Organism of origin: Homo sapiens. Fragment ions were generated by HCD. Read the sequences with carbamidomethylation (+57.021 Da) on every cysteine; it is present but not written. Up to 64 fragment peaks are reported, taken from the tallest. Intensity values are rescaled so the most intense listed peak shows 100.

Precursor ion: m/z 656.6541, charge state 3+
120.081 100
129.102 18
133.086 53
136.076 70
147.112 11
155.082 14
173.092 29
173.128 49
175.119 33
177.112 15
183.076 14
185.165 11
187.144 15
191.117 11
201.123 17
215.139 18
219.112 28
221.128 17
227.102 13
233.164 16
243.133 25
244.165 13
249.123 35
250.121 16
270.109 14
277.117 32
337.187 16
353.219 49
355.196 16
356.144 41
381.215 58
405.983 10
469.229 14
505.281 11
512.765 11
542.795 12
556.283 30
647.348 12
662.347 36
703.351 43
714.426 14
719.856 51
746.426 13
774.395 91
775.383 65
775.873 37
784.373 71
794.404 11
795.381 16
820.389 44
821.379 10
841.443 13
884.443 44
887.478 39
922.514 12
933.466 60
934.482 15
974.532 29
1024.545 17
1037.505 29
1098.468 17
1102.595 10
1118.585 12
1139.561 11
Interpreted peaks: 175.119 (y1), 243.133 (y3(2+)), 556.283 (y4), 703.351 (y5), 774.395 (y6), 887.478 (y7), 1024.545 (y8), 512.765 (y8(2+)), 1139.561 (y9), 662.347 (y11(2+)), 719.856 (y12(2+)), 784.373 (y13(2+)), 884.443 (y15(2+)), 775.383 (y13-H2O(2+)), 775.873 (y13-NH3(2+)), 183.076 (b2-H2O), 270.109 (b3-H2O), 173.092 (a2), 173.128 (int SL-CO), 191.117 (int AF-CO), 201.123 (int SL), 219.112 (int AF), 120.081 (immonium F), 136.076 (immonium Y)
Possible peptides:
1) EASLEDALDHLAFAYFR: 0.99
Elemental formula: C90H130N22O28; Calculated monoisotopic mass: 1966.9425 Da; Share of listed intensity explained: 53%; Measured neutral mass: 1966.940 Da